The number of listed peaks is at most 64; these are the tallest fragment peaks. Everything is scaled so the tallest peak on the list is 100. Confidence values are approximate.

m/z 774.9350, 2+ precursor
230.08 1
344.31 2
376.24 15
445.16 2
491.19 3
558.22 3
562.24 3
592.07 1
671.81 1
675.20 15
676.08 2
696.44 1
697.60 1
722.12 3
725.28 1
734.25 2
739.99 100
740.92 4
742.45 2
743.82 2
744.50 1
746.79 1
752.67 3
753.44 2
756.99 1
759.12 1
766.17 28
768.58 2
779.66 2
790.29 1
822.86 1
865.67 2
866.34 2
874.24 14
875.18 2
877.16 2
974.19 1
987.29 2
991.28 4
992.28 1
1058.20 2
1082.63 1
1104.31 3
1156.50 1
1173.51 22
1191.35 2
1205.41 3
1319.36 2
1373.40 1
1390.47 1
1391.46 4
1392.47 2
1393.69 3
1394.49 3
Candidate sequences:
- (+229.16)-NTLNSDLADK(+229.16) [firm]
Modifications: a TMT 6/10/11-plex tag on the N-terminus and a TMT 6/10/11-plex tag on K10
Chemical formula: C60[13C]8H115N15[15N]2O23
Intensity explained: 32%
Bonds covered: 8 of 9
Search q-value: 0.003
Protein's organism: Mus musculus
Cleavage: one end was not made by the enzyme
Explained peaks: 376.24 = y1, 491.19 = y2, 562.24 = y3, 675.20 = y4, 877.16 = y6, 991.28 = y7, 1104.31 = y8, 1205.41 = y9, 558.22 = b3, 874.24 = b6, 1173.51 = b9, 676.08 = y4 13C, 875.18 = b6 13C, 992.28 = y7 13C

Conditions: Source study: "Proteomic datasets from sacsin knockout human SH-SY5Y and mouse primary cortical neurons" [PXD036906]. organism=Mus musculus. The enzyme used for digestion was trypsin. Method used for fragmentation: CID. Fragment m/z values are accurate only to about 0.5.